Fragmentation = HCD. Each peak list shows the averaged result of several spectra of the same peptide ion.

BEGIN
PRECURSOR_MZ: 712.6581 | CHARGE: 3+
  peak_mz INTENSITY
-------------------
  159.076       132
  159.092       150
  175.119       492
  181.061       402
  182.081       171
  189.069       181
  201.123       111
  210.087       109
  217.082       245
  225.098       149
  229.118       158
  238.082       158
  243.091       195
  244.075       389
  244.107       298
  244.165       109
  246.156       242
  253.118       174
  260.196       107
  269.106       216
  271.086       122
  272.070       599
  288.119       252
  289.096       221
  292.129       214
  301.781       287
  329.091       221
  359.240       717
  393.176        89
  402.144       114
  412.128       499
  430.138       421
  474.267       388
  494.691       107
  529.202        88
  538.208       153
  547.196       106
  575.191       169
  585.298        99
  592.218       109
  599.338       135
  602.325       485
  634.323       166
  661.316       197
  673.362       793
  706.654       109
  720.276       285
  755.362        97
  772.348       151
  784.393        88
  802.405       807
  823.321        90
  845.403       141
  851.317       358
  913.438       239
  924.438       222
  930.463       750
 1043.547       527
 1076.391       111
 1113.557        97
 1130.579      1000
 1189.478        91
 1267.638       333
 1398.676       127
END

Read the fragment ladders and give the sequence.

The neutral mass is 2134.952 Da for the 3+ precursor at m/z 712.6581.

Stepping through the y ions from the C-terminus, beginning from water plus a proton (19.018):
y1 175.119: +156.101 = R
y2 246.156: +71.037 = A
y3 359.240: +113.084 = L/I
y4 474.267: +115.027 = D
y5 602.325: +128.058 = Q
y6 673.362: +71.037 = A
y7 802.405: +129.043 = E
y8 930.463: +128.058 = Q
y9 1043.547: +113.084 = L/I
y10 1130.579: +87.032 = S
y11 1267.638: +137.059 = H
y12 1398.676: +131.038 = M
End of the y ladder to MH+: 737.28 = unidentified residues

That gives <737.28>MHSLQEAQDLAR; these steps do not settle the rest. I and L are not distinguished.

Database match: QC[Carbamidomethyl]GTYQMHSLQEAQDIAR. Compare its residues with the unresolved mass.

- QC[Carbamidomethyl]GTYQ: calculated 737.280, observed 737.28
Total: 2134.952 Da calculated, 2134.952 Da from the precursor.

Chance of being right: 99%
Peak labels: internal GT 159.08 | y1 175.12 | internal SL 201.12 | internal HS 225.10 | internal DI 229.12 | y2 246.16 | internal MH 269.11 | b2-H2O 271.09 | b2-NH3 272.07 | b2 289.10 | internal YQ 292.13 | b3-NH3 329.09 | y3 359.24 | internal TYQ 393.18 | b4-NH3 430.14 | y4 474.27 | b8-H2O++ 494.69 | b9-H2O++ 538.21 | y5-NH3 585.30 | b5-H2O 592.22 | y5 602.33 | y11++ 634.32 | y6 673.36 | parent-H2O+++ 706.65 | b6-H2O 720.28 | y13-NH3++ 755.36 | y7-H2O 784.39 | y7 802.41 | y14++ 845.40 | b7-H2O 851.32 | y8-NH3 913.44 | y16++ 924.44 | y8 930.46 | y9 1043.55 | b9-NH3 1076.39 | y10-NH3 1113.56 | y10 1130.58 | b10-NH3 1189.48 | y11 1267.64 | y12 1398.68